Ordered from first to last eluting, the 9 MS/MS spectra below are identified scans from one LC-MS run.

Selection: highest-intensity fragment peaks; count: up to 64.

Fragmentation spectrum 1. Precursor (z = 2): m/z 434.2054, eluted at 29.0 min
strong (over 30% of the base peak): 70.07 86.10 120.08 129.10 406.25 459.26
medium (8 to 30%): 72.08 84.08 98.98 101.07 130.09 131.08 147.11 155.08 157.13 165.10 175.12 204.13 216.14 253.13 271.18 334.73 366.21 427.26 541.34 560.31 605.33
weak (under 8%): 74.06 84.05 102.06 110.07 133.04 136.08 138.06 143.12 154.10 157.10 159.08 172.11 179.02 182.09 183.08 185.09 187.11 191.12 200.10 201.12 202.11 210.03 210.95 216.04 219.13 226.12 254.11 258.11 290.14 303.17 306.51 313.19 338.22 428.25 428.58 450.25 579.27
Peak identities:
* 129.10 = y1-H2O
* 120.08 = imm F
* 84.08 = imm K-NH3
* 147.11 = y1
* 130.09 = y1-NH3
* 72.08 = imm V
* 204.13 = y2
* 560.31 = y6
* 187.11 = y2-NH3
* 133.04 = imm C(cam)
Candidate peptides: {"FC(cam)ADAVGK": 0.90}

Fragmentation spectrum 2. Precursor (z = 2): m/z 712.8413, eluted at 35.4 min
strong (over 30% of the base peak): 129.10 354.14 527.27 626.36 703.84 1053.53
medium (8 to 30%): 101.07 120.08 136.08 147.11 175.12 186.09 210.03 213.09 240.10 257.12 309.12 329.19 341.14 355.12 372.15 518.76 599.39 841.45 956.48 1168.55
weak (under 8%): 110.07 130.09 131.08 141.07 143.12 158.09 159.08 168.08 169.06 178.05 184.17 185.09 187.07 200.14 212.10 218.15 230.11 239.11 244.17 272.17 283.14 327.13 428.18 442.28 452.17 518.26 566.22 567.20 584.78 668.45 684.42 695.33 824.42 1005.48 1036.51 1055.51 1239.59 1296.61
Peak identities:
* 1053.53 = y10
* 354.14 = b4-H2O
* 626.36 = y6
* 703.84 = parent-H2O²⁺
* 527.27 = y10²⁺
* 841.45 = y8
* 355.12 = b4-NH3
* 372.15 = b4
* 175.12 = y1
* 956.48 = y9
* 186.09 = b2
* 213.09 = int. DP
* 240.10 = b3-NH3
* 329.19 = y3
* 257.12 = b3
* 341.14 = int. PDQ
* 1168.55 = y11
* 518.76 = y10-NH3²⁺
* 101.07 = a1
* 239.11 = b3-H2O
* 272.17 = y2
* 824.42 = y8-NH3
* 518.26 = y10-H2O²⁺
* 185.09 = int. SP
* 159.08 = int. AD-CO
* 428.18 = int. PDQS
* 584.78 = y11²⁺
* 566.22 = b6-H2O
* 1296.61 = y13
* 168.08 = b2-H2O
* 1239.59 = y12
* 567.20 = b6-NH3
* 187.07 = int. AD
* 158.09 = a2
* 169.06 = b2-NH3
* 452.17 = b5-NH3
* 1036.51 = y10-NH3
* 442.28 = y4
Candidate peptides: {"QGADPDQSPSLGPR": 0.99}

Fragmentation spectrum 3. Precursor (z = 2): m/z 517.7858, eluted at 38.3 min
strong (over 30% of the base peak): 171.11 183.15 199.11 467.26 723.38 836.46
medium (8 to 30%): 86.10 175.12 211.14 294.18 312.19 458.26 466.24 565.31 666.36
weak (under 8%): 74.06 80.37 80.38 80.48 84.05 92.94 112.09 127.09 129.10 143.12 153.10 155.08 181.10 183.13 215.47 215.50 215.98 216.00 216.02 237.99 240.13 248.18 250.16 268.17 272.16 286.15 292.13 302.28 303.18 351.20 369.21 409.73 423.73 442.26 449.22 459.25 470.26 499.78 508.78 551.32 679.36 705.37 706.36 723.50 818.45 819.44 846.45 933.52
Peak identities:
* 723.38 = y6
* 836.46 = y7
* 171.11 = a2
* 199.11 = b2
* 467.26 = y8²⁺
* 183.15 = int. PL-CO
* 86.10 = imm L/I
* 211.14 = int. PL
* 666.36 = y5
* 565.31 = y4
* 466.24 = y3
* 175.12 = y1
* 312.19 = b3
* 458.26 = y8-H2O²⁺
* 294.18 = b3-H2O
* 705.37 = y6-H2O
* 508.78 = parent-H2O²⁺
* 268.17 = int. PLG
* 74.06 = a1
* 369.21 = b4
* 933.52 = y8
* 303.18 = y2
* 818.45 = y7-H2O
* 351.20 = b4-H2O
* 181.10 = b2-H2O
* 286.15 = y2-NH3
* 409.73 = y7-H2O²⁺
* 449.22 = y3-NH3
* 84.05 = imm Q-NH3
* 819.44 = y7-NH3
* 272.16 = int. LGT
* 292.13 = int. YQ
* 470.26 = b5
* 112.09 = imm R-NH3
* 551.32 = b6-H2O
* 442.26 = a5
Candidate peptides: {"TPLGTVYQR": 0.99}

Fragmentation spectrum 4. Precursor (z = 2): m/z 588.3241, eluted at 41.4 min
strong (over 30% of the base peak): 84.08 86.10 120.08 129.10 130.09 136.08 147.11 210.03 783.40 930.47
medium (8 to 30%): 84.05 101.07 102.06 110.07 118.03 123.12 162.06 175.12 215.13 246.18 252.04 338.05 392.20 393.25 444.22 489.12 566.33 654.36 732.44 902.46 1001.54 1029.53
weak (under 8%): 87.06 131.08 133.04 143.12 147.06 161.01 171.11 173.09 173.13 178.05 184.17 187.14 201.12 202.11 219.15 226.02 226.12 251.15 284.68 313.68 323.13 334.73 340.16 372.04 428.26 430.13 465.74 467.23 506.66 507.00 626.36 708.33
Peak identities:
* 129.10 = y1-H2O
* 147.11 = y1
* 120.08 = imm F
* 783.40 = b7
* 930.47 = b8
* 86.10 = imm L/I
* 130.09 = y1-NH3
* 84.08 = imm K-NH3
* 246.18 = y2
* 1029.53 = b9
* 444.22 = b4
* 393.25 = y3
* 1001.54 = a9
* 392.20 = b7²⁺
* 102.06 = imm E
* 654.36 = b6
* 84.05 = imm E-H2O
* 465.74 = b8²⁺
* 173.09 = b2
Candidate peptides: {"TARDPIEFVK": 0.99}

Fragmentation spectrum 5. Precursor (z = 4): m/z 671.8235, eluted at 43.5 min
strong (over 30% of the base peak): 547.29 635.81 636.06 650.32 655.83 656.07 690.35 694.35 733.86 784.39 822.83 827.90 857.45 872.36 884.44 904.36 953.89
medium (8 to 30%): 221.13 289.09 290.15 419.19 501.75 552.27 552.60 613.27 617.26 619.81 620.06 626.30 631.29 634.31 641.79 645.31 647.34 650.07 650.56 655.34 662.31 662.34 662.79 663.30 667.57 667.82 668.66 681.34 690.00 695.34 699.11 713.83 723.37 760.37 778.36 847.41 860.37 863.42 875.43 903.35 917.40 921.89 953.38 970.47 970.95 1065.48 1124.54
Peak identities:
* 636.06 = y22⁴⁺ 13C
* 635.81 = y22⁴⁺
* 656.07 = parent-CH4SO⁴⁺ 13C
* 827.90 = y14²⁺
* 655.83 = parent-CH4SO⁴⁺
* 650.32 = y23⁴⁺ 13C
* 690.35 = y11²⁺
* 784.39 = y13²⁺
* 694.35 = y5
* 884.44 = y15²⁺
* 547.29 = y4
* 733.86 = y12²⁺
* 667.57 = parent-NH3⁴⁺
* 290.15 = y2
* 667.82 = parent-NH3⁴⁺ 13C
* 419.19 = y3
* 875.43 = y15-H2O²⁺
* 917.40 = b9
* 650.07 = y23⁴⁺
* 552.27 = y14³⁺
* 681.34 = y11-H2O²⁺
* 626.30 = y10²⁺
* 1124.54 = b21-H2O²⁺
* 970.47 = y17²⁺
* 847.41 = y22³⁺
* 617.26 = b6
* 690.00 = y18³⁺
* 860.37 = b8
Candidate peptides: {"SGPM(ox)EVKDGISTSKEGEELFKEDR": 0.99}

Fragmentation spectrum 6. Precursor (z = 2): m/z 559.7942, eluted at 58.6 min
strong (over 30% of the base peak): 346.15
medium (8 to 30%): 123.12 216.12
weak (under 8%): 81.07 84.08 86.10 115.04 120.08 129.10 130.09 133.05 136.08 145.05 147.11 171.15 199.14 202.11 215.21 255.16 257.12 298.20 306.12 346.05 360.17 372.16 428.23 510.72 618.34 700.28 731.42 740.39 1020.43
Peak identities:
* 86.10 = imm L/I
* 618.34 = y5
* 257.12 = b3
* 731.42 = y6
Candidate peptides: {"AANMIC(cam)AVLR": 0.90}

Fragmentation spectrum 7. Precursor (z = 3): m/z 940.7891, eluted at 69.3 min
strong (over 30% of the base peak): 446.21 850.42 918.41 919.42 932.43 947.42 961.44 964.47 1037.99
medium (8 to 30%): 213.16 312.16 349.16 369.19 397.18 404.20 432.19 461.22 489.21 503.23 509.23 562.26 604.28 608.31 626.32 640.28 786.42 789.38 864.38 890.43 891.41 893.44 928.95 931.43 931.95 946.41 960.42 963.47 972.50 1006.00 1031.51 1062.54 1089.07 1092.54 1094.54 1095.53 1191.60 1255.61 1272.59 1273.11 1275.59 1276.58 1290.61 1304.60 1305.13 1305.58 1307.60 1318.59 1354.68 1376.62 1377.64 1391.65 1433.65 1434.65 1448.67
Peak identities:
* 964.47 = y19²⁺
* 1037.99 = y20²⁺
* 893.44 = y17²⁺
* 1006.00 = y20-CH4SO²⁺
* 928.95 = y18²⁺
* 1094.54 = y21²⁺
* 1304.60 = y25²⁺
* 213.16 = b2
* 789.38 = y7
* 1062.54 = y21-CH4SO²⁺
Candidate peptides: {"LVTDGM(ox)IM(ox)AASEALAASNRPEDLAEGR": 0.90}

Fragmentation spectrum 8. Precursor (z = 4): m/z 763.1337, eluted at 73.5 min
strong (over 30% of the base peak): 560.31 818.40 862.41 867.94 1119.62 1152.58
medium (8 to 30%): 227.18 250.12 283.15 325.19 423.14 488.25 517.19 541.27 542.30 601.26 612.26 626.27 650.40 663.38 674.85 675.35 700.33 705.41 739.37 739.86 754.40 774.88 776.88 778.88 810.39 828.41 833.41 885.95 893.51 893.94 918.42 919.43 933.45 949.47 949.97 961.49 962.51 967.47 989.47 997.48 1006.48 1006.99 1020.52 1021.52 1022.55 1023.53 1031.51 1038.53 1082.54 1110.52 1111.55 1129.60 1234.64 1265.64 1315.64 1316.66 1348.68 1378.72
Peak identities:
* 818.40 = y15²⁺
* 1119.62 = y10
* 560.31 = y10²⁺
* 1152.58 = b11
* 867.94 = y16²⁺
* 828.41 = b8
* 325.19 = int. PLN
* 774.88 = y14²⁺
* 810.39 = b8-H2O
* 893.51 = y8
* 227.18 = b2
* 739.37 = y13²⁺
* 949.97 = y17²⁺ 13C
* 1006.48 = y18²⁺
* 949.47 = y17²⁺
* 650.40 = y5
* 1111.55 = y20²⁺
* 1022.55 = y9
* 997.48 = y18-H2O²⁺
* 1021.52 = b10-NH3
* 675.35 = y12²⁺ 13C
* 1348.68 = y12
* 1234.64 = y11
* 1020.52 = b10-H2O
* 674.85 = y12²⁺
* 1315.64 = b12
* 1038.53 = b10
* 488.25 = int. PLNY
Candidate peptides: {"ILTANEGEPLNYVSAENDPEGSVSIFKR": 0.99}

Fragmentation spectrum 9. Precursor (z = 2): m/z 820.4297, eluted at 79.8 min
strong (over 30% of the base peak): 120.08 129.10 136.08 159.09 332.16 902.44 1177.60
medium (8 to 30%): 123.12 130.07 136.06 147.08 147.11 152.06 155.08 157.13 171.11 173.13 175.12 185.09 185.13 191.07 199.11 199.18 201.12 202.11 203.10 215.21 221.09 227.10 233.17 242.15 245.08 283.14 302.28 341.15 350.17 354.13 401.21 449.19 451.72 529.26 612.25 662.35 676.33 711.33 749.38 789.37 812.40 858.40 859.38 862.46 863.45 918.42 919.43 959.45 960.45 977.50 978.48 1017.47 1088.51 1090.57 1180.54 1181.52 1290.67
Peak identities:
* 120.08 = imm F
* 1177.60 = y11
* 332.16 = b3-H2O
* 977.50 = y9
* 175.12 = y1
* 1090.57 = y10
* 749.38 = y7
* 185.09 = b2-H2O
* 350.17 = b3
* 401.21 = int. TDAI
* 862.46 = y8
* 1290.67 = y12
* 960.45 = y9-NH3
* 203.10 = b2
* 662.35 = y6
Candidate peptides: {"TTFISIDLSSTDAIR": 0.99}

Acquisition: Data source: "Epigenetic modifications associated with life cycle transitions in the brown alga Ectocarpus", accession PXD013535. In terms of species, the sample is from Ectocarpus siliculosus. Sample details: strain: Ec32; material: histones from isolated nuclei; extract: acid-extracted histones, SDS-PAGE gel band, protease digest. Proteolytic enzyme: trypsin. Instrument: Q Exactive HF-X; fragmentation: HCD.